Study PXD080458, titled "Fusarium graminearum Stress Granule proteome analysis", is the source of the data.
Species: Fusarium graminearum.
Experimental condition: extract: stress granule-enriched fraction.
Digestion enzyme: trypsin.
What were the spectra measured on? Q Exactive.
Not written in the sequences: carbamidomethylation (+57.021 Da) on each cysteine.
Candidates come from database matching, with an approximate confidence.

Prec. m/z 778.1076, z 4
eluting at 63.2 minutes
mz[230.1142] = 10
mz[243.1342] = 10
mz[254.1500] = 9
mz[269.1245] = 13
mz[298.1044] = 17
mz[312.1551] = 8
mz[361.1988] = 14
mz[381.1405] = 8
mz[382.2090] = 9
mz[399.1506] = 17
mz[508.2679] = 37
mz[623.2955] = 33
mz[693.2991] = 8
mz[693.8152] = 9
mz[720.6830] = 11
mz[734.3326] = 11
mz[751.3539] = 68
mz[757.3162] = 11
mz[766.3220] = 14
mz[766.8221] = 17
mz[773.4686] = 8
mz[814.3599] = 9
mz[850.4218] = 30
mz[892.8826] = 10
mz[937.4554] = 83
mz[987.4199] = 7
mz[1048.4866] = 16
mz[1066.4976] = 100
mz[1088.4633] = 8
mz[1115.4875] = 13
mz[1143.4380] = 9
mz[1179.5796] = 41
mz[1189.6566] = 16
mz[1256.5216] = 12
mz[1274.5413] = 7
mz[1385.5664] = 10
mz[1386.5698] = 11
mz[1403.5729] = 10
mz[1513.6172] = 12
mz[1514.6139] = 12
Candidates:
1) EGETGDQYHSGLEQLGTQIESVQDFWR: fairly confident
Modified residues: none | Monoisotopic mass: 3108.4061 Da | Matched intensity: 82% | Cleavages seen: 11 of 26 | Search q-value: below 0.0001 | Source protein: Eukaryotic translation initiation factor 4E type 3 (FUG_LOCUS122233, A0A2H3HRQ1) | Position in protein: 58-84 | Organism: Gibberella zeae | Order taken from the database: E1-L12, L15-Q18, W26-R27
Identified fragments: 361.1988 = y(2) | 508.2679 = y(3) | 623.2955 = y(4) | 312.1551 = y(4)++ | 751.3539 = y(5) | 850.4218 = y(6) | 937.4554 = y(7) | 1066.4976 = y(8) | 1179.5796 = y(9) | 1274.5413 = b(12) | 1403.5729 = b(13) | 766.3220 = b(14)++ | 734.3326 = y(5)-NH3 | 1048.4866 = y(8)-H2O | 298.1044 = b(3)-H2O | 399.1506 = b(4)-H2O | 1143.4380 = b(11)-H2O | 1256.5216 = b(12)-H2O | 1385.5664 = b(13)-H2O | 1513.6172 = b(14)-H2O | 1514.6139 = b(14)-NH3 | 757.3162 = b(14)-H2O++ | 230.1142 = internal TQ | 243.1342 = internal LE | 766.8221 = b(14)++ 13C | 1386.5698 = b(13)-H2O 13C